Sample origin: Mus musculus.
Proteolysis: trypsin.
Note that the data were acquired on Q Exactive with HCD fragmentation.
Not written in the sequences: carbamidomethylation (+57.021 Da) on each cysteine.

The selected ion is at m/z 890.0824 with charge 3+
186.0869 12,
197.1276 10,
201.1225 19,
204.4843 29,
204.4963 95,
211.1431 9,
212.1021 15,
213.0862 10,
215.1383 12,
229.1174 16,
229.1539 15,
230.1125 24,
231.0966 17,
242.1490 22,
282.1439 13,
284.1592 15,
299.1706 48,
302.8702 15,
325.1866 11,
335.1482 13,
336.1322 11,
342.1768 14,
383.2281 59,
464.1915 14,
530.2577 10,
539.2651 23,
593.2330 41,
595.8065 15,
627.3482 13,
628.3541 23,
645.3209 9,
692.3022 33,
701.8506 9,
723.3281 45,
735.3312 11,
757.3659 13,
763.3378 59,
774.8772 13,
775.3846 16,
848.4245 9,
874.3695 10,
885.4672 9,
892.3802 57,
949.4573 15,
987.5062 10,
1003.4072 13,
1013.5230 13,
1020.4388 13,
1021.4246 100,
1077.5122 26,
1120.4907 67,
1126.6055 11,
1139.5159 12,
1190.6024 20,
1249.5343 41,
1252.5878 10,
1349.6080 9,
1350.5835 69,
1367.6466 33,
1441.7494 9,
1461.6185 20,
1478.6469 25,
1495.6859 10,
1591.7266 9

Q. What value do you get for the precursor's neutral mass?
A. Neutral mass: 2667.225 Da; formula: (m/z − 1.00728) × 3.

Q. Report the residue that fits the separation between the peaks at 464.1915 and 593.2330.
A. gap=129.0415; residue=glutamine (Q) with deamidation; residue mass=129.0426

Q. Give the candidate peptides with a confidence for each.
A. {"KKM(ox)ESDLTQLQTEVEEAVQ(deam)ECR": "99%"}

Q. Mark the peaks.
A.
- int LT-H2O, 197.1276
- int DL-CO, 201.1225
- int TQ-H2O, 212.1021
- int TE-H2O, 213.0862
- int LT, 215.1383
- int DL, 229.1174
- int TQ, 230.1125
- int TE, 231.0966
- int QL, 242.1490
- y2, 335.1482
- y3, 464.1915
- b9-H2O++, 530.2577
- b9++, 539.2651
- y4, 593.2330
- b10++, 595.8065
- y5, 692.3022
- b12-NH3++, 701.8506
- b6, 735.3312
- y6, 763.3378
- b13++, 774.8772
- b13++ isotope, 775.3846
- b7, 848.4245
- y7-H2O, 874.3695
- b8-CH4SO, 885.4672
- y7, 892.3802
- b8, 949.4573
- y8-H2O, 1003.4072
- b9-CH4SO, 1013.5230
- y8, 1021.4246
- b9, 1077.5122
- y9, 1120.4907
- b10-CH4SO, 1126.6055
- b10, 1190.6024
- y10, 1249.5343
- y11, 1350.5835
- y12-NH3, 1461.6185
- y12, 1478.6469
- y13, 1591.7266

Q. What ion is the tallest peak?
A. mz=1021.4246; ion=y8; description=the last 8 residues (EEAVQECR), charge 1+

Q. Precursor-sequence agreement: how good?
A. Expected m/z 890.0862; deviation -4.3 ppm.

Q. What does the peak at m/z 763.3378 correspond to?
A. m/z 763.3378 represents y6, namely the last 6 residues (AVQECR), charge 1+.